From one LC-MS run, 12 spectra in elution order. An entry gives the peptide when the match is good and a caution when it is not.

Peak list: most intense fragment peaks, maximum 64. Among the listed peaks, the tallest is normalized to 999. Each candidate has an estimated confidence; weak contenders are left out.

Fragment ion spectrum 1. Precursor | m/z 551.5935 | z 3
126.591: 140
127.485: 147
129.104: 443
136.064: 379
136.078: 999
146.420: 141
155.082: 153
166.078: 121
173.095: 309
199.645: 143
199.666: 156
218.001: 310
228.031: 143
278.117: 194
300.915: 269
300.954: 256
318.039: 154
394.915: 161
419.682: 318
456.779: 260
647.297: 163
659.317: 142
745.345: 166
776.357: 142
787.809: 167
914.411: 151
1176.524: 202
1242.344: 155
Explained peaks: 647.297: y6, 776.357: y7, 1176.524: y11, 745.345: y14²⁺, 278.117: b2, 129.104: y1-H2O, 136.078: immonium Y
Possible sequences:
* YNAKPSTDEANADEK - 90%
Mods: none
Calculated mass: 1651.7326 Da

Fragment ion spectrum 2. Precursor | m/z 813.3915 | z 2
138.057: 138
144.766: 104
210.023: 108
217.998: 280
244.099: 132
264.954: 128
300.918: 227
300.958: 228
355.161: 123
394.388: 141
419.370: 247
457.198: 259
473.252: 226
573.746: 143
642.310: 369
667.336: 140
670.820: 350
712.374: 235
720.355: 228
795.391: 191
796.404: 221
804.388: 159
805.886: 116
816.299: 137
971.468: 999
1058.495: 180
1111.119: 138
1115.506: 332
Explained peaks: nothing assigned
Possible sequences: not identified

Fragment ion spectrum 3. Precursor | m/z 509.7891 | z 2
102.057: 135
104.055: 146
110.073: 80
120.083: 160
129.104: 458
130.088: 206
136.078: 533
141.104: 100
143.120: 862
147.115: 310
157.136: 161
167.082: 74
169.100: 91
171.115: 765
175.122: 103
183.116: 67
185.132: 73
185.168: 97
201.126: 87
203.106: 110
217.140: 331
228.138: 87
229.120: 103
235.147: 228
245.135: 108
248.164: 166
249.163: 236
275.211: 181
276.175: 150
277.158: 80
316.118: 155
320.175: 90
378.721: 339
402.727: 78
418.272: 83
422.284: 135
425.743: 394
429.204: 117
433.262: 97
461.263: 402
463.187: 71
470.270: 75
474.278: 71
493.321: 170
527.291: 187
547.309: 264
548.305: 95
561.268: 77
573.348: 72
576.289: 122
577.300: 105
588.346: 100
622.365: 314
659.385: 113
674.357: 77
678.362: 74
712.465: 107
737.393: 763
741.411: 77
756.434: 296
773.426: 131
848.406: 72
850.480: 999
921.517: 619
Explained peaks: 147.115: y1, 588.346: y6, 659.385: y7, 756.434: y8, 378.721: y8²⁺, 129.104: y1-H2O, 130.088: y1-NH3, 201.126: y2-NH3, 245.135: b2-H2O, 235.147: a2, 102.057: immonium E, 136.078: immonium Y
Possible sequences:
* VYPALEAGAK - 80%
* another sequence or form - 20%
Probable second peptide in the scan: RYLNEGDMEAVTK (3+), giving 248.164: y2, 320.175: b2, 418.272: y4, 433.262: b3, 547.309: b4, 678.362: y6, 848.406: b7

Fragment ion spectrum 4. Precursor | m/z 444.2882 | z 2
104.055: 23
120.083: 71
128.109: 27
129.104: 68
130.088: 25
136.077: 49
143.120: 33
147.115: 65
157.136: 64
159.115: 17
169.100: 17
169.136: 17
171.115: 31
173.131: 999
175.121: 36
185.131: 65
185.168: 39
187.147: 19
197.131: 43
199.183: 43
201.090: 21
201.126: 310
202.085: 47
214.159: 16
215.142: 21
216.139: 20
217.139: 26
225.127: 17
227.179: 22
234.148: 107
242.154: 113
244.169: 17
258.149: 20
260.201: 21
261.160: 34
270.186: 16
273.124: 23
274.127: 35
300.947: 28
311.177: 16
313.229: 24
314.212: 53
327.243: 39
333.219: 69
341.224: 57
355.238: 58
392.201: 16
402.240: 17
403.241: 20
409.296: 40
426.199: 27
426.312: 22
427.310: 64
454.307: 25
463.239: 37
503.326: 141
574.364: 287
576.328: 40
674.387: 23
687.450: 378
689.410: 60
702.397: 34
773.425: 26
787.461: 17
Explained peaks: 147.115: y1, 234.148: y2, 333.219: y3, 503.326: y5, 574.364: y6, 687.450: y7, 201.126: b2, 314.212: b3, 129.104: y1-H2O, 130.088: y1-NH3, 216.139: y2-H2O, 215.142: y4-NH3²⁺, 173.131: a2, 143.120: GL-CO internal, 157.136: IA-CO internal, 171.115: GL internal, 185.131: IA internal, 199.183: II-CO internal, 227.179: II internal, 242.154: IAG internal, 270.186: GLV internal, 341.224: AGLV internal, 355.238: IIAG internal
Possible sequences:
* SIIAGLVSK - 90%
Mods: none
Calculated mass: 886.5488 Da

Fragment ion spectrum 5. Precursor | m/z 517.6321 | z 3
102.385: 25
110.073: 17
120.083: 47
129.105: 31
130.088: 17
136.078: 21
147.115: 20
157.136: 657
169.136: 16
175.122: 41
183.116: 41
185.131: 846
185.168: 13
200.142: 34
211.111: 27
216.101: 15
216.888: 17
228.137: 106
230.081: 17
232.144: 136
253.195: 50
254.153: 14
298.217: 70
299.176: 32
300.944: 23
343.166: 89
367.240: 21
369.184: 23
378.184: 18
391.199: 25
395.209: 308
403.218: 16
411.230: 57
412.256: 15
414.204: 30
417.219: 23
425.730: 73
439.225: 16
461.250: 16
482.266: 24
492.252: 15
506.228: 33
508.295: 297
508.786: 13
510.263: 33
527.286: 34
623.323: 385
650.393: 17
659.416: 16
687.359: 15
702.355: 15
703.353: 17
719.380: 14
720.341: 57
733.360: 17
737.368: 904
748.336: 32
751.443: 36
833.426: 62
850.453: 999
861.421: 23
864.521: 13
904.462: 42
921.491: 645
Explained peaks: 147.115: y1, 650.393: y5, 751.443: y6, 864.521: y7, 687.359: b6, 129.105: y1-H2O, 130.088: y1-NH3, 411.230: b4-NH3, 136.078: immonium Y
Possible sequences:
* TTKPVC[Carbamidomethyl]ITYNLLK - 60%
* another sequence or form - 40%
Probable second peptide in the scan: IALNDLYGR (2+), giving 175.122: y1, 185.131: b2, 232.144: y2, 298.217: b3, 395.209: y3, 412.256: b4, 508.295: y4, 527.286: b5, 623.323: y5, 737.368: y6, 850.453: y7, 921.491: y8

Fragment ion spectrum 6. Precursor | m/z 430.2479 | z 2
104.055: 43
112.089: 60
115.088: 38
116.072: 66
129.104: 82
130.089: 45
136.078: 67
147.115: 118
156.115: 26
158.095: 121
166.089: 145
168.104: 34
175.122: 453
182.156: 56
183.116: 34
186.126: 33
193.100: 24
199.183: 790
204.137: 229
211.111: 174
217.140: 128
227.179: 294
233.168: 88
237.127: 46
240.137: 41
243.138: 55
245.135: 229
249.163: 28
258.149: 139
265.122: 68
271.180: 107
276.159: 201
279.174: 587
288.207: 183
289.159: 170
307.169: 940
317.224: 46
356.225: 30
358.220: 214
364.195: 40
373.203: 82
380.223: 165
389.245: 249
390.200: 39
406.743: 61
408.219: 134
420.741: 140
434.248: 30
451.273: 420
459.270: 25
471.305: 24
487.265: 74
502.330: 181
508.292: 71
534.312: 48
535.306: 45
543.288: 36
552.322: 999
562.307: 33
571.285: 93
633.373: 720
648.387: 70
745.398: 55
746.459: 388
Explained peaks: 147.115: y1, 276.159: y2, 245.135: b2, 129.104: y1-H2O, 130.089: y1-NH3, 258.149: y2-H2O, 217.140: a2, 104.055: immonium M
Possible sequences:
* MIKNPEK - 35%
* LKMPNEK - 5%
* another sequence or form - 60%
Probable second peptide in the scan: ILMLLEK (2+), giving 227.179: b2, 358.220: b3, 389.245: y3, 471.305: b4, 502.330: y4, 633.373: y5, 746.459: y6

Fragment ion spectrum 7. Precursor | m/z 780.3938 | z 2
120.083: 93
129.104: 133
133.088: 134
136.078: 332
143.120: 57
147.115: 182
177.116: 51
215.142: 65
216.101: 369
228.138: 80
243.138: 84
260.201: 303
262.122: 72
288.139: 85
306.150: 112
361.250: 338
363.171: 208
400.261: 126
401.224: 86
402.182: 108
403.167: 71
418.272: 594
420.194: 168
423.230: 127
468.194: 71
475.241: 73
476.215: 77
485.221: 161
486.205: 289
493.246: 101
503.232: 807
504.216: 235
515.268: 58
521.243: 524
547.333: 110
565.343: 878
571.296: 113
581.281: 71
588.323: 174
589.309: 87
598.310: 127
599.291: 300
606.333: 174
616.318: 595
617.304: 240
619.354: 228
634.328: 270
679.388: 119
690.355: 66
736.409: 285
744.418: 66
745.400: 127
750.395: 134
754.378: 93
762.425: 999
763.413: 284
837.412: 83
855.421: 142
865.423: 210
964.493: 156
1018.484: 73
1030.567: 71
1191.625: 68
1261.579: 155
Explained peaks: nothing assigned
Possible sequences: unassigned

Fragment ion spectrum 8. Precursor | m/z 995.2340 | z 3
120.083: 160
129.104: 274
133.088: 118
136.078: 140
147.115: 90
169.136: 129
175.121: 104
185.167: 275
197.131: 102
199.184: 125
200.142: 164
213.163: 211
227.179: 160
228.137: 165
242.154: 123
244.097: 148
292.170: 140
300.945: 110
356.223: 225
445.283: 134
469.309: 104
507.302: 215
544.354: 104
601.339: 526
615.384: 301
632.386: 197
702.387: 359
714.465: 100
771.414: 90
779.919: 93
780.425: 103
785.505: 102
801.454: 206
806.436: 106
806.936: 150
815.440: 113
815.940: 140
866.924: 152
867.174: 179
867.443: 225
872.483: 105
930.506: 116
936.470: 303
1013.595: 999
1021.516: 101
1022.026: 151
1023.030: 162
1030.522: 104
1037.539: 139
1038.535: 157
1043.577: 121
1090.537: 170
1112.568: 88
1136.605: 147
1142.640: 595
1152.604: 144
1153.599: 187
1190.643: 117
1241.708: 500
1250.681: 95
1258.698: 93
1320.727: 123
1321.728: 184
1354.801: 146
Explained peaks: 147.115: y1, 445.283: y4, 544.354: y5, 615.384: y6, 714.465: y7, 785.505: y8, 1013.595: y10, 507.302: y10²⁺, 1142.640: y11, 1241.708: y12, 1354.801: y13, 228.137: b2, 632.386: b5, 779.919: b14²⁺, 815.440: b15²⁺, 129.104: y1-H2O, 771.414: b14-NH3²⁺, 806.436: b15-H2O²⁺, 200.142: a2, 242.154: GAL internal, 244.097: DGA internal, 136.078: immonium Y, 780.425: b14²⁺ 13C, 806.936: b15-H2O²⁺ 13C, 815.940: b15²⁺ 13C
Possible sequences:
* QVYKLPESLSLQDGALVEPMAVAVQAVK - 90%
Mods: none
Calculated mass: 2982.6100 Da

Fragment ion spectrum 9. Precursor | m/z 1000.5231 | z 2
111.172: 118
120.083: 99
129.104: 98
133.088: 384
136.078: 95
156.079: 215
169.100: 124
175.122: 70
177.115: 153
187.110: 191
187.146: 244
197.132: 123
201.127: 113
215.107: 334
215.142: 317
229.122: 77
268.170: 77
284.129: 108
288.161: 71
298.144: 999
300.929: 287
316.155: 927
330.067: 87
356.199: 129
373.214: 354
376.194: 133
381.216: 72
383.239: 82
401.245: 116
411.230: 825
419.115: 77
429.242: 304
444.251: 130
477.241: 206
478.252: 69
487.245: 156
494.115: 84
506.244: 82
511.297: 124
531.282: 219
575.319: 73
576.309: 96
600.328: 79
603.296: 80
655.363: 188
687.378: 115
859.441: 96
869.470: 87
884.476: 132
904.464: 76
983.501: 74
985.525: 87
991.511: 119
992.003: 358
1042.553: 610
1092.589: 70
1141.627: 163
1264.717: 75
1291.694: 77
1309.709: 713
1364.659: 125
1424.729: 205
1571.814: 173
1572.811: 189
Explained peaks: nothing assigned
Possible sequences: unidentified

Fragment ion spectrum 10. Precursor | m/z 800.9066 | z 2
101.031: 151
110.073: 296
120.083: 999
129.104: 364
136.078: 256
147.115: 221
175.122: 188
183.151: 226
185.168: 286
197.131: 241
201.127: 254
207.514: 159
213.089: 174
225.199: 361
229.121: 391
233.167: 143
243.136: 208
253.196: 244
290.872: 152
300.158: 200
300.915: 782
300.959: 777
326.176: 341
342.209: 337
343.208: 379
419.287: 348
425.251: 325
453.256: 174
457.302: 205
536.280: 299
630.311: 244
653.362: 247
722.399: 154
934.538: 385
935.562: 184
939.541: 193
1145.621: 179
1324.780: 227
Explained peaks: nothing assigned
Possible sequences: unassigned

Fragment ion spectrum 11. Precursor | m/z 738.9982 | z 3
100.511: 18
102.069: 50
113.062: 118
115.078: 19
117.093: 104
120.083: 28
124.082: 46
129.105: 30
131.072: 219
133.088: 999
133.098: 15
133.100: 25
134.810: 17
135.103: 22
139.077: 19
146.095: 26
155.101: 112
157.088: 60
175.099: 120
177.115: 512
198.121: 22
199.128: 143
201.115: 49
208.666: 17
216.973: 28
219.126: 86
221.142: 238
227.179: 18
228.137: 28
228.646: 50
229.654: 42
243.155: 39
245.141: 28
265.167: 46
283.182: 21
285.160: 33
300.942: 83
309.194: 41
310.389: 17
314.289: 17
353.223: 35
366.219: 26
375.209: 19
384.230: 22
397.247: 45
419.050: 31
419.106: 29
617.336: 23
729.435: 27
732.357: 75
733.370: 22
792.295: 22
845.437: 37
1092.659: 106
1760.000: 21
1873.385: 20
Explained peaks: nothing assigned
Possible sequences: unknown

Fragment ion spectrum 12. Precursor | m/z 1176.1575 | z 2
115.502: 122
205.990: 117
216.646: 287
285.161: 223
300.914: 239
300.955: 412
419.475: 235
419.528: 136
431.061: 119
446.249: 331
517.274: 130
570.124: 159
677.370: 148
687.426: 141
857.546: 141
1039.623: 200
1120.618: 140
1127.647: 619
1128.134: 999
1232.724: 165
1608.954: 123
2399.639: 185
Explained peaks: nothing assigned
Possible sequences: unknown

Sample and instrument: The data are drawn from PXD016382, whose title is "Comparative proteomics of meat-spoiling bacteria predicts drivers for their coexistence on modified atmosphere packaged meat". Sample details: material: bacterial cells; medium: meat simulation medium; time: exponential growth phase. Digestion: trypsin. Recorded with HCD fragmentation (instrument: Q Exactive HF-X).